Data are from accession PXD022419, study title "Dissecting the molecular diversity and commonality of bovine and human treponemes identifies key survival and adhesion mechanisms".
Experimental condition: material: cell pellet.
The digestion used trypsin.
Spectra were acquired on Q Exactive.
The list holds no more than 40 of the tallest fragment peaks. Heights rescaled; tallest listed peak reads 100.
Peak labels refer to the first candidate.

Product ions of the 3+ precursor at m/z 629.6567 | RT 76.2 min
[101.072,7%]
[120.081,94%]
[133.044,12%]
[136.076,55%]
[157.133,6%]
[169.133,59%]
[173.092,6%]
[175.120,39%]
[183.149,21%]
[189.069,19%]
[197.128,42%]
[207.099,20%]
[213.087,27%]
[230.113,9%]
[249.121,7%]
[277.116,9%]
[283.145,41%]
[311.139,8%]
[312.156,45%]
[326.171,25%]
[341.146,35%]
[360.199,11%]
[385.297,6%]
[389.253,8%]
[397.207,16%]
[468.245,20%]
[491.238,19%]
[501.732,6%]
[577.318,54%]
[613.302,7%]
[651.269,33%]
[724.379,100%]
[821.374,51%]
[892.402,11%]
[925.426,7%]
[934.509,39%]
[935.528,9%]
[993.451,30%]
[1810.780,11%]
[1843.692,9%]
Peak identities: y1 +R = 175.120, y3 +IT = 389.253, y5 +GM = 577.318, y6 +F = 724.379, y8 +PL = 934.509, b2 +MG = 189.069, b6 = 613.302, int PVD = 312.156, int PDQ = 341.146, imm. Q = 101.072, imm. F = 120.081
Leading candidate: MGLPVDPDQPLFGMITR - probable, 90%
PTMs: none
Molecular formula: C84H135N21O24S2
Monoisotopic mass: 1885.9430 Da
Precursor mass error: +2.8 ppm
Intensity explained: 43%
Cleavages seen: 7 of 16
Observed mass: 1885.948 Da
Another precursor seems to contribute: FYPVEAAITAGLC[+57.0215]MANR (3+), giving b2 = 311.139, y3 = 360.199, y4 = 491.238, y5 = 651.269, y7 = 821.374